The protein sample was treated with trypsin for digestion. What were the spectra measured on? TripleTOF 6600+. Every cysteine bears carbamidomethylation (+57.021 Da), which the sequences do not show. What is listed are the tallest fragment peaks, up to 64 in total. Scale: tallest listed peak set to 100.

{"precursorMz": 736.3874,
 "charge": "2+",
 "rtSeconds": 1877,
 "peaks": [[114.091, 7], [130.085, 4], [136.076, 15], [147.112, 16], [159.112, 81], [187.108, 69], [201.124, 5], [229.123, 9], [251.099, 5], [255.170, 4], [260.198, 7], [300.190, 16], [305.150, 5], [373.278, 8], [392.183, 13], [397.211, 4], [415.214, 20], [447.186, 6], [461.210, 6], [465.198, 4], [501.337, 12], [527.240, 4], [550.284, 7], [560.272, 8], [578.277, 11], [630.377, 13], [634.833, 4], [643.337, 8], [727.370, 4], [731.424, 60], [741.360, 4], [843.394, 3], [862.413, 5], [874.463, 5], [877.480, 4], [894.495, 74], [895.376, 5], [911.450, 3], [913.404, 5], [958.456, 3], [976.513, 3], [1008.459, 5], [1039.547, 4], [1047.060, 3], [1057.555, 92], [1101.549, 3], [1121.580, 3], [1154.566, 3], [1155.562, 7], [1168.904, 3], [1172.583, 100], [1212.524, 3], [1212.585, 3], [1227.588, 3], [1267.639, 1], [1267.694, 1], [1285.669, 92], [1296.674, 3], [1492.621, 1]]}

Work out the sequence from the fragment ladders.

Taking the precursor at m/z 736.3874 with its charge of 2+, we get a neutral mass of 1470.760 Da.

y ladder as read from the C-terminus, with water plus a proton (19.018) as the base:
y1 147.112: +128.094 = K
y2 260.198: +113.086 = L/I
y3 373.278: +113.080 = L/I
y4 501.337: +128.059 = Q
y5 630.377: +129.040 = E
y6 731.424: +101.047 = T
y7 894.495: +163.071 = Y
y8 1057.555: +163.060 = Y
y9 1172.583: +115.028 = D
y10 1285.669: +113.086 = L/I
From: last y ion; to: whole peptide (MH+); difference: 186.10 = a gap that could be W, or S + V

b ions: N-terminus first, starting mass one proton (1.007):
b2 187.108: +186.101 = a gap that could be S + V
b3 300.190: +113.082 = L/I
b4 415.214: +115.024 = D
b5 578.277: +163.063 = Y
b? 1212.585: +634.308 = a gap of unknown composition
MH+ minus water minus the last b ion: 241.17 = a gap that could be K + L/I

That gives [186.101]LDYYTEQLLK; these steps do not settle the rest. Each L may be isoleucine.

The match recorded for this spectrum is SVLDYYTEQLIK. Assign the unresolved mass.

Gap 186.101 -> SV (186.100)
The whole peptide comes to 1470.761 Da, against 1470.760 measured.

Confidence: firm
Ions assigned: y1-NH3 (130.085) | Imm-Y (136.076) | y1 (147.112) | a2 (159.112) | b2 (187.108) | y2 (260.198) | b3 (300.190) | y3 (373.278) | internal LDY (392.183) | b4-H2O (397.211) | b4 (415.214) | y4 (501.337) | a5 (550.284) | b5-H2O (560.272) | b5 (578.277) | y5 (630.377) | y10-NH3 2+ (634.833) | y10 2+ (643.337) | p-H2O 2+ (727.370) | y6 (731.424) | y7-NH3 (877.480) | y7 (894.495) | y8-H2O (1039.547) | y8 (1057.555) | y9-H2O (1154.566) | y9-NH3 (1155.562) | y9 (1172.583) | b10 (1212.585) | y10-H2O (1267.639) | y10 (1285.669)